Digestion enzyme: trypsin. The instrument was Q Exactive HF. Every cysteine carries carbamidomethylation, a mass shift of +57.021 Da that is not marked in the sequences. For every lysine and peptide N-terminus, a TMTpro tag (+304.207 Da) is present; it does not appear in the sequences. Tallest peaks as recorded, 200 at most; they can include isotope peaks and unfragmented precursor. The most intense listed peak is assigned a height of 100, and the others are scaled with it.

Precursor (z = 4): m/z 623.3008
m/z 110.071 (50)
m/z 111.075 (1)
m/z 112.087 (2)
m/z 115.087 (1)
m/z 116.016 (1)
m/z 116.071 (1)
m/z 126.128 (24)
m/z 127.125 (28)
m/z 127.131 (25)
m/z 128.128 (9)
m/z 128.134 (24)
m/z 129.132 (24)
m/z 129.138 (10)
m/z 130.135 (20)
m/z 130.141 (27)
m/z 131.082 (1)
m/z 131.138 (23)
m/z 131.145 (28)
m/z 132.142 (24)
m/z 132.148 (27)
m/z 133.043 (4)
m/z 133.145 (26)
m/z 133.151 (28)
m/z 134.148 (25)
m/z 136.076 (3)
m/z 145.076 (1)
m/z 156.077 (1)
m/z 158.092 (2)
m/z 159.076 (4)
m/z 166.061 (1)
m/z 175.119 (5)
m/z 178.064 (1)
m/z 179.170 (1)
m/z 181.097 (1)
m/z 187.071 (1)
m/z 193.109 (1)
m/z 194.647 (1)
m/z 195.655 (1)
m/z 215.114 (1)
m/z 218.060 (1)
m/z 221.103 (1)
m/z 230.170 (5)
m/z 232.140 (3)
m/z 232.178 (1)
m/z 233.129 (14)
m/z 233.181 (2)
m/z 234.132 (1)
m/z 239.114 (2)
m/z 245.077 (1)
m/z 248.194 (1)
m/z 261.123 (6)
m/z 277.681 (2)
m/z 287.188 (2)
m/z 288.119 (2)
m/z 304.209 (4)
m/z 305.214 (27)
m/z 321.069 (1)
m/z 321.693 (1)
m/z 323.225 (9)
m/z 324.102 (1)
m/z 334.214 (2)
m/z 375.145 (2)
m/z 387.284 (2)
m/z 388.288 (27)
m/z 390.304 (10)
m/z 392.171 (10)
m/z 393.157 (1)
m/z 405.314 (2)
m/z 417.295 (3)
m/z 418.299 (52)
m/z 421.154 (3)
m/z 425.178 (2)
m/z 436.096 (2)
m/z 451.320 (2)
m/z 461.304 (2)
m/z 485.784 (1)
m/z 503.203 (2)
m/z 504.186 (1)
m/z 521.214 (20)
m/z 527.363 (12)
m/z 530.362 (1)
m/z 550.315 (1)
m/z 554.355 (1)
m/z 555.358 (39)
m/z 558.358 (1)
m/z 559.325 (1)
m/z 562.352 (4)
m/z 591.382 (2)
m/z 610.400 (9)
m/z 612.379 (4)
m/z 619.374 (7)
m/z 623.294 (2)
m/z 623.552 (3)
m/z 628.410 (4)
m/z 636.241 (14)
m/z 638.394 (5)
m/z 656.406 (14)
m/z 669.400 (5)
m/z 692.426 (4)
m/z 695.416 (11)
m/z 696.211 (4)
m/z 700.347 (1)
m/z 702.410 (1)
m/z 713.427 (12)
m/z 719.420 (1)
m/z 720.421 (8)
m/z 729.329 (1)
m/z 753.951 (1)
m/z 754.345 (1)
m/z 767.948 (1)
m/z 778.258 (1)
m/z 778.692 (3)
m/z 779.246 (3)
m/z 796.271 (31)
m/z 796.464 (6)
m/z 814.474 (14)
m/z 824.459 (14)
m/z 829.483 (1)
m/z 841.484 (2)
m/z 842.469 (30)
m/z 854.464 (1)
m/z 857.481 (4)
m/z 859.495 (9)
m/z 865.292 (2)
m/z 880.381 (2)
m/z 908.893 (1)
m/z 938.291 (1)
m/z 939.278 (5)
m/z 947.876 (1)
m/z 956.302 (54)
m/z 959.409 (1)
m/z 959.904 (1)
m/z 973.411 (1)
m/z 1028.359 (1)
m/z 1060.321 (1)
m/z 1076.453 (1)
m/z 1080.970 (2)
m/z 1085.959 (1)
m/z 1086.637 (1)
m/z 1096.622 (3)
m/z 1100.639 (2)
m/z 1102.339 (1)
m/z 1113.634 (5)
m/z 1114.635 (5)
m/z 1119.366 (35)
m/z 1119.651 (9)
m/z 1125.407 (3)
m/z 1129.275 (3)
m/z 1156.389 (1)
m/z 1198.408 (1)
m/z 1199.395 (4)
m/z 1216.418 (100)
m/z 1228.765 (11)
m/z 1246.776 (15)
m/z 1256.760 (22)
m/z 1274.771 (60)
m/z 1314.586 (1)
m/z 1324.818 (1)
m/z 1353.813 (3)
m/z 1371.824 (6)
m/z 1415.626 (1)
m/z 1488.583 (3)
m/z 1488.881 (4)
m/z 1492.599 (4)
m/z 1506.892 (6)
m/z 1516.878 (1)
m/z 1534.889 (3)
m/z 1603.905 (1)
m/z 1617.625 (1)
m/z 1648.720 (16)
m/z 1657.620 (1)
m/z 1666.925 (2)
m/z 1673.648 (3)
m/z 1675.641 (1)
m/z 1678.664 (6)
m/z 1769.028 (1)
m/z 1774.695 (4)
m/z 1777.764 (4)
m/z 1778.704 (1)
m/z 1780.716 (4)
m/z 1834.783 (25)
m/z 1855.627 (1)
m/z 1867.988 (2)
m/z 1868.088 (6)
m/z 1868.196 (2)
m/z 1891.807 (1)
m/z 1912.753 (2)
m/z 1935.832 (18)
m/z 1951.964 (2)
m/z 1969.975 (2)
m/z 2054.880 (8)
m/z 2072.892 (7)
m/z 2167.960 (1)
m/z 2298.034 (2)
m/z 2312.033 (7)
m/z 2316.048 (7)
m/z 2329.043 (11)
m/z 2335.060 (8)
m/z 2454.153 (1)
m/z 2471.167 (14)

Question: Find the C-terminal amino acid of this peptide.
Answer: Arginine, R.

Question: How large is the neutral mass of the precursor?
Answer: 2489.174 Da, the result of (m/z minus 1.00728) times 4.

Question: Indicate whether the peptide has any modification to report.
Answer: No modifications to list.

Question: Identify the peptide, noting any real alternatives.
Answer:
1. IHTGEKPYCCDECGR (secure, 99%)

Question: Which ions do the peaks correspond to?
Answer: 175.119 is y1, 232.140 is y2, 392.171 is y3, 521.214 is y4, 636.241 is y5, 796.271 is y6, 956.302 is y7, 1119.366 is y8, 1216.418 is y9, 1648.720 is y10, 1777.764 is y11, 1834.783 is y12, 1935.832 is y13, 2072.892 is y14, 418.299 is b1, 555.358 is b2, 656.406 is b3, 713.427 is b4, 842.469 is b5, 1274.771 is b6, 1371.824 is b7, 1534.889 is b8, 767.948 is b8^2+, 1969.975 is b11, 700.347 is b12^3+, 158.092 is y1-NH3, 215.114 is y2-NH3, 375.145 is y3-NH3, 503.203 is y4-H2O, 504.186 is y4-NH3, 778.258 is y6-H2O, 779.246 is y6-NH3, 938.291 is y7-H2O, 939.278 is y7-NH3, 1102.339 is y8-NH3, 1198.408 is y9-H2O, 1199.395 is y9-NH3, 880.381 is y11-H2O^2+, 908.893 is y12-H2O^2+, 959.409 is y13-H2O^2+, 2054.880 is y14-H2O, 638.394 is b3-H2O, 695.416 is b4-H2O, 824.459 is b5-H2O, 1256.760 is b6-H2O, 1353.813 is b7-H2O, 1516.878 is b8-H2O, 1951.964 is b11-H2O, 390.304 is a1, 527.363 is a2, 628.410 is a3, 814.474 is a5, 1246.776 is a6, 1506.892 is a8, 131.082 is int TG-CO, 159.076 is int TG, 187.071 is int GE, 218.060 is int CG, 221.103 is int HT-H2O, 233.129 is int PY-CO, 239.114 is int HT, 245.077 is int DE, 261.123 is int PY, 288.119 is int TGE, 321.069 is int CC, 324.102 is int YC, 421.154 is int PYC, 425.178 is int HTGE, 436.096 is int CCD, 530.362 is int KP, 562.352 is int EK, 619.374 is int GEK, 696.211 is int PYCCD, 720.421 is int TGEK, 110.071 is immonium H, 112.087 is immonium R-NH3, 133.043 is immonium C(cam), 136.076 is immonium Y, 305.214 is tag ion, 126.128 is reporter, 127.125 is reporter, 127.131 is reporter, 128.128 is reporter, 128.134 is reporter, 129.132 is reporter, 129.138 is reporter, 130.135 is reporter, 130.141 is reporter, 131.138 is reporter, 131.145 is reporter, 132.142 is reporter, 132.148 is reporter, 133.145 is reporter, 133.151 is reporter, 134.148 is reporter, 111.075 is immonium H isotope, 234.132 is int PY-CO isotope, 959.904 is y13-H2O^2+ isotope